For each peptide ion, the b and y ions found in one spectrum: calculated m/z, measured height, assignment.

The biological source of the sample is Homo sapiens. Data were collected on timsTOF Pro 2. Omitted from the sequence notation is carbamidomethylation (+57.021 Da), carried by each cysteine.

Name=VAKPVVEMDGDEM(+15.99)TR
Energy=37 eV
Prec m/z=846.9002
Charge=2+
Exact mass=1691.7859
m/z,Intensität,Zuordnung
495.33,98,b5
552.24,53,y4
594.40,100,b6
723.44,57,b7
724.29,32,y6
970.36,35,y8
1099.40,88,y9
1198.47,43,y10
1394.59,53,y12

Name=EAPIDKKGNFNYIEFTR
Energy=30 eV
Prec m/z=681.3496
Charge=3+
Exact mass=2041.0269
m/z,Intensität,Zuordnung
276.17,9,y2
423.24,48,y3
471.74,74,y7++
477.26,78,b9++
552.28,22,y4
665.36,59,y5
694.85,54,y11++
758.90,41,y12++
816.41,38,y13++
828.43,34,y6
872.95,68,y14++
921.48,100,y15++
942.47,36,y7
1203.58,29,y9
1631.82,9,y13

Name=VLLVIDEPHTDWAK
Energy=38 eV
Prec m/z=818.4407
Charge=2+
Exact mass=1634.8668
m/z,Intensität,Zuordnung
213.16,100,b2
326.24,87,b3
404.23,12,y3
425.31,47,b4
519.26,18,y4
538.40,19,b5
620.30,23,y5
653.42,21,b6
757.36,27,y6
782.47,40,b7
854.42,27,y7
983.46,33,y8
1016.58,15,b9
1098.49,28,y9
1117.63,11,b10
1211.57,29,y10
1232.65,20,b11
1310.64,20,y11
1418.73,18,b12
1423.72,36,y12
1489.77,20,b13

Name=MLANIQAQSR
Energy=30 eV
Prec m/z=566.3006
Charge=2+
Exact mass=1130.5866
m/z,Intensität,Zuordnung
245.13,19,b2
390.21,4,y3
430.21,14,b4
543.30,22,b5
589.31,5,y5
671.35,6,b6
702.39,62,y6
742.39,5,b7
870.45,5,b8
887.47,100,y8
957.48,3,b9
1000.55,11,y9

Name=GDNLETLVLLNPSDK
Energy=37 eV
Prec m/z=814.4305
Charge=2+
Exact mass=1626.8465
m/z,Intensität,Zuordnung
287.10,33,b3
349.17,19,y3
400.18,25,b4
446.22,81,y4
529.23,32,b5
560.27,83,y5
630.27,26,b6
673.35,78,y6
743.36,45,b7
786.44,100,y7
842.43,43,b8
885.50,58,y8
955.51,42,b9
998.59,40,y9
1068.59,13,b10
1099.64,44,y10
1182.64,26,b11
1228.68,43,y11
1279.69,24,b12
1341.76,14,y12
1366.72,24,b13

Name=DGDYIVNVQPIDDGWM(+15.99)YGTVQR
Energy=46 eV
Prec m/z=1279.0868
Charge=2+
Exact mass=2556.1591
m/z,Intensität,Zuordnung
564.23,100,b5
663.30,56,b6
723.38,80,y6
777.34,56,b7
876.41,48,b8
1004.47,49,b9
1553.71,13,y13